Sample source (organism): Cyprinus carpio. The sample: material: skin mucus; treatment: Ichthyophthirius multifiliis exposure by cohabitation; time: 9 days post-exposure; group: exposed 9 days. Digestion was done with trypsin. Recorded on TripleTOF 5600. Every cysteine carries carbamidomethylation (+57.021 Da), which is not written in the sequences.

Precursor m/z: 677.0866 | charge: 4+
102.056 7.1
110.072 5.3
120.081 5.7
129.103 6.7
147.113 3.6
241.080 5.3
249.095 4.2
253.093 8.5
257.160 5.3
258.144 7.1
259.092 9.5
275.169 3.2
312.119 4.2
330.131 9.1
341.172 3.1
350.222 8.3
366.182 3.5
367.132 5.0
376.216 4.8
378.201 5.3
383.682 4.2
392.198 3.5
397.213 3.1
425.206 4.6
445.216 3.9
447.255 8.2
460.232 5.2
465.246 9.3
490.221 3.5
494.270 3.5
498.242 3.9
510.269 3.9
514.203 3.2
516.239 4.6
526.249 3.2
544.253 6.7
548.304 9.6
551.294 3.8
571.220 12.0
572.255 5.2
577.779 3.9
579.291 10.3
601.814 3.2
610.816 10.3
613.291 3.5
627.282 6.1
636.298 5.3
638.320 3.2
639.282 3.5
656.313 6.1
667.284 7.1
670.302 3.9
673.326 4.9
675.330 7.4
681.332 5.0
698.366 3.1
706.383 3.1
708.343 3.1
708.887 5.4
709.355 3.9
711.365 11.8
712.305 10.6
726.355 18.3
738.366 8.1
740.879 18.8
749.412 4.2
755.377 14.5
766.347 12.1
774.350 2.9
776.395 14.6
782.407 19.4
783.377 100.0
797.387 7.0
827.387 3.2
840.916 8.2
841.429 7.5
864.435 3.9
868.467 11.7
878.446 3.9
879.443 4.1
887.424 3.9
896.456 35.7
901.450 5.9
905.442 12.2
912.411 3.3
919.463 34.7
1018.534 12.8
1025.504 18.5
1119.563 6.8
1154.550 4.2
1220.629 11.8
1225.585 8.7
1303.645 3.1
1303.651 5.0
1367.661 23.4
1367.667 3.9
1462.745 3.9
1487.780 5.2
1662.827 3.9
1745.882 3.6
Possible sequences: {"VIHDNFGIEEALM(+15.99)TTVHAYTATQK": "almost certain"}
Molecular formula: C119H185N31O39S
Matched intensity: 73%
Cleavages seen: 22 of 23
Fragment assignments:
147.113 → y1
275.169 → y2
376.216 → y3
447.255 → y4
548.304 → y5
711.365 → y6
782.407 → y7
919.463 → y8
460.232 → y8++
1018.534 → y9
1119.563 → y10
1220.629 → y11
610.816 → y11++
1367.661 → y12
740.879 → y13++
776.395 → y14++
840.916 → y15++
905.442 → y16++
1303.645 → y23++
350.222 → b3
465.246 → b4
579.291 → b5
726.355 → b6
783.377 → b7
392.198 → b7++
896.456 → b8
1025.504 → b9
1154.550 → b10
577.779 → b10++
1225.585 → b11
613.291 → b11++
129.103 → y1-H2O
257.160 → y2-H2O
258.144 → y2-NH3
901.450 → y8-H2O
551.294 → y10-H2O++
601.814 → y11-H2O++
675.330 → y12-H2O++
1462.745 → y13-H2O
1487.780 → y14-CH4SO
1662.827 → y15-H2O
708.343 → b6-H2O
766.347 → b7-NH3
383.682 → b7-NH3++
878.446 → b8-H2O
879.443 → b8-NH3
698.366 → a6
868.467 → a8
241.080 → internal-EE-H2O
253.093 → internal-HD
259.092 → internal-EE
312.119 → internal-EEA-H2O
330.131 → internal-EEA
514.203 → internal-HDNF
102.056 → immonium E
110.072 → immonium H
120.081 → immonium F